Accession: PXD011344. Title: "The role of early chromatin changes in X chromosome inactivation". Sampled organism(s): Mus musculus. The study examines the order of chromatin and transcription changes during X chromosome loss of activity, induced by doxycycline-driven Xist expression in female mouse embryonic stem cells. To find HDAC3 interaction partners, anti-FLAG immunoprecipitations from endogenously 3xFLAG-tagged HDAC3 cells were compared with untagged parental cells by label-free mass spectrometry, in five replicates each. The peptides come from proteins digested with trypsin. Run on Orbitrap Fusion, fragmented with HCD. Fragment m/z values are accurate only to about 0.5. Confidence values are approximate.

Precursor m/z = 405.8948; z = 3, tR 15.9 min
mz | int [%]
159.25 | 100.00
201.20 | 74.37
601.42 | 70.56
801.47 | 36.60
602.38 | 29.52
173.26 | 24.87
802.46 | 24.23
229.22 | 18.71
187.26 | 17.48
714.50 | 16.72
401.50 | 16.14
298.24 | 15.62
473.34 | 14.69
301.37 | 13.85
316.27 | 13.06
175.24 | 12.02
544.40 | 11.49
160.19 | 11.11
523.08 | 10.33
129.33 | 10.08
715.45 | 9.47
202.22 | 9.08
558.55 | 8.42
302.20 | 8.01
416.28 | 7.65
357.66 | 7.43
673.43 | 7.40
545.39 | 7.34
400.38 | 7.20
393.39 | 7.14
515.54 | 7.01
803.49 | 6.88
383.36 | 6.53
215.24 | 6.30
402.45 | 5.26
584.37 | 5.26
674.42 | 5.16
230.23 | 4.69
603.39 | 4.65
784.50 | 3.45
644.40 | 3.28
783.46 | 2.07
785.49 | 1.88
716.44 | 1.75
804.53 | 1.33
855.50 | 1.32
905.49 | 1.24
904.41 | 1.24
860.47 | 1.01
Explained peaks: 400.38 y3 +PRK, 544.40 y5 +GS, 601.42 y6 +G, 301.37 y6²⁺, 714.50 y7 +L, 357.66 y7²⁺, 801.47 y8 +S, 401.50 y8²⁺, 515.54 y10²⁺ +DI, 187.26 b2 +SV, 383.36 y3-NH3, 584.37 y6-NH3, 783.46 y8-H2O, 784.50 y8-NH3, 159.25 a2, 602.38 y6 iso1, 715.45 y7 iso1, 785.49 y8-NH3 iso1, 802.46 y8 iso1
Peptide matches: {"SVDISLGGSPRK": "firm, 99%"}
Matched intensity: 56%
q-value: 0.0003
Protein: Pleckstrin homology domain-containing family A member 7 (Plekha7, Q3UIL6)
Precursor neutral mass: 1214.663 Da